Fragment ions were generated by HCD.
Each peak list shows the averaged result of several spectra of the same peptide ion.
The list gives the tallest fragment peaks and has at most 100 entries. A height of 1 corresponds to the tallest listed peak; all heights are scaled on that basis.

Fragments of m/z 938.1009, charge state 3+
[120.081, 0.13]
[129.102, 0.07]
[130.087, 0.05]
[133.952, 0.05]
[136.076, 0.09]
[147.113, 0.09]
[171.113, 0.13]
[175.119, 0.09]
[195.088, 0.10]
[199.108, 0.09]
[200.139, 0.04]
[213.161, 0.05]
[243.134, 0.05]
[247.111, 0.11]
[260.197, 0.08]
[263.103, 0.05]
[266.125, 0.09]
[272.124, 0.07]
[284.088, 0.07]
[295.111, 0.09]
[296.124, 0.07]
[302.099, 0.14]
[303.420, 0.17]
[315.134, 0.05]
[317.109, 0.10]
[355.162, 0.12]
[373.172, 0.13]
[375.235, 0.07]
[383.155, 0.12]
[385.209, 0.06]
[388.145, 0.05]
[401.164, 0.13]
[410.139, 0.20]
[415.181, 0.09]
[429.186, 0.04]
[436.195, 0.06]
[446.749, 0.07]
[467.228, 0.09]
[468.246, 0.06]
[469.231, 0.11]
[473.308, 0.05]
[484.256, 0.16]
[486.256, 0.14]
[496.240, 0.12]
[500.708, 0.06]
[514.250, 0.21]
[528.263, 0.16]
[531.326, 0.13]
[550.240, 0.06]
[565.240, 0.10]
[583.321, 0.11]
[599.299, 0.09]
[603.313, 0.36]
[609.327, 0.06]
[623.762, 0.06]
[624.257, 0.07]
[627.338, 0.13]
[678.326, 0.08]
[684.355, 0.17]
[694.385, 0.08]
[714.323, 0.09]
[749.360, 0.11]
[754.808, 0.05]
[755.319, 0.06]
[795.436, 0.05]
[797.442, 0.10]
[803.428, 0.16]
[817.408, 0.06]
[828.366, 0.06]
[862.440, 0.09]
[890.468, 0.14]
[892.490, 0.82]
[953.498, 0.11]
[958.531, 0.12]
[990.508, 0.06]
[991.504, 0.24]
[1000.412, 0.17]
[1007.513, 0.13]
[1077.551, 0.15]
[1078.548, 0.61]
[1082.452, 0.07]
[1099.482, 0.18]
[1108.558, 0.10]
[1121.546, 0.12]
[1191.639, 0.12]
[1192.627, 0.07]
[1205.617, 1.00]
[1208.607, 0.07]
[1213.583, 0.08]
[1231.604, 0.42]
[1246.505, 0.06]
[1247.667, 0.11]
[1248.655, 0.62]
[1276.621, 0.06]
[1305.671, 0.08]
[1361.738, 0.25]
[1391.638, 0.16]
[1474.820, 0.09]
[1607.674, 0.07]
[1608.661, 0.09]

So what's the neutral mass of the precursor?
First m/z − 1.00728, then × 3: 2811.281 Da.

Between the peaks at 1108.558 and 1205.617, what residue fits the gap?
A gap of 97.059 fits proline (P), residue mass 97.053.

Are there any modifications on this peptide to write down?
Yes, it is modified: oxidation on M12.

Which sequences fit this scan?
GHAYVADNGDVM[Oxidation]FDVPTDPTYGVLSR
Match confidence: firm, 99%

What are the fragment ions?
120.081	immonium F
136.076	immonium Y
175.119	y1
195.088	b2
266.125	b3
272.124	internal-GDV
375.235	y3
410.139	internal-M[Oxidation]FD
415.181	internal-TDPT
429.186	b4
446.749	y8^2
500.708	b10^2
528.263	b5
531.326	y5
550.240	b11^2
599.299	b6
603.313	y11^2
623.762	b12^2
624.257	b12^2 13C
694.385	y6
714.323	b7
754.808	b14^2
755.319	b14^2 13C
795.436	y7
828.366	b8
892.490	y8
1000.412	b10
1007.513	y9
1082.452	b11-NH3
1099.482	b11
1108.558	y10
1205.617	y11
1246.505	b12
1607.674	b15
1608.661	b15 13C

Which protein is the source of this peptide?
Cysteine--tRNA ligase (cysS, P21888), residues 132 to 157.

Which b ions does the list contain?
b2, b3, b4, b5, b6, b7, b8, b10, b11, b12, b14 and b15.